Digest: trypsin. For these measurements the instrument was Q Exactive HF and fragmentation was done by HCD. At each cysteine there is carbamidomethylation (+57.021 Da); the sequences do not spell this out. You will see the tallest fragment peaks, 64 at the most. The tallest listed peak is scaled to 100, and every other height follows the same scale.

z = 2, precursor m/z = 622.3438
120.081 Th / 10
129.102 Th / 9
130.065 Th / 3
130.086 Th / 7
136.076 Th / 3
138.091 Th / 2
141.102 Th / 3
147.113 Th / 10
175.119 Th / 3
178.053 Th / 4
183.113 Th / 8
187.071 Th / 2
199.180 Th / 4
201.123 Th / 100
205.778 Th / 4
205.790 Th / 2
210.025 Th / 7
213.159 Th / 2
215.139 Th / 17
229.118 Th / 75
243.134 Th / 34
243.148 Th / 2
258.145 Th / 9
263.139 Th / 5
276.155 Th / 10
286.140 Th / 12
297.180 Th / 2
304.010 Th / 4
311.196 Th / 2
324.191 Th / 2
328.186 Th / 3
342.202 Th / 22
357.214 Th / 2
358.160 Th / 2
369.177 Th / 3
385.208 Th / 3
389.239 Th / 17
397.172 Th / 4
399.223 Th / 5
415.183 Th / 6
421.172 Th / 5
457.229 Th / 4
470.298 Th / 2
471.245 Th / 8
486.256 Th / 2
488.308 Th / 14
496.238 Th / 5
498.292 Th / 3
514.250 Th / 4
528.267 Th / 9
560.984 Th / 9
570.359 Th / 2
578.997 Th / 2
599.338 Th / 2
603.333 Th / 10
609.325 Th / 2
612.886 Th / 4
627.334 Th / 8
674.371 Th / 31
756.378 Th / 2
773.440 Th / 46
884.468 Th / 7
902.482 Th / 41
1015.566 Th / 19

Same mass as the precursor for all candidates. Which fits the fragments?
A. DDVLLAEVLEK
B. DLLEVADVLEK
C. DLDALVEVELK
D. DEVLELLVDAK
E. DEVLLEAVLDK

B, peptide DLLEVADVLEK. Matching b and y ions: 6 for A, 13 for B, 9 for C, 2 for D and 3 for E.

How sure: very strong, 99%
Interpreted peaks: 129.102 = y1-H2O, 130.086 = y1-NH3, 147.113 = y1, 187.071 = internal-AD, 201.123 = a2, 213.159 = internal-VL, 215.139 = internal-LE-CO, 229.118 = b2, 243.134 = internal-LE, 258.145 = y2-H2O, 276.155 = y2, 286.140 = internal-VAD, 324.191 = b3-H2O, 328.186 = internal-DVL, 342.202 = b3, 385.208 = internal-VADV, 389.239 = y3, 399.223 = internal-ADVL, 415.183 = internal-EVAD, 457.229 = internal-DVLE, 470.298 = y4-H2O, 471.245 = b4, 488.308 = y4, 603.333 = y5, 674.371 = y6, 756.378 = b7, 773.440 = y7, 884.468 = y8-H2O, 902.482 = y8, 1015.566 = y9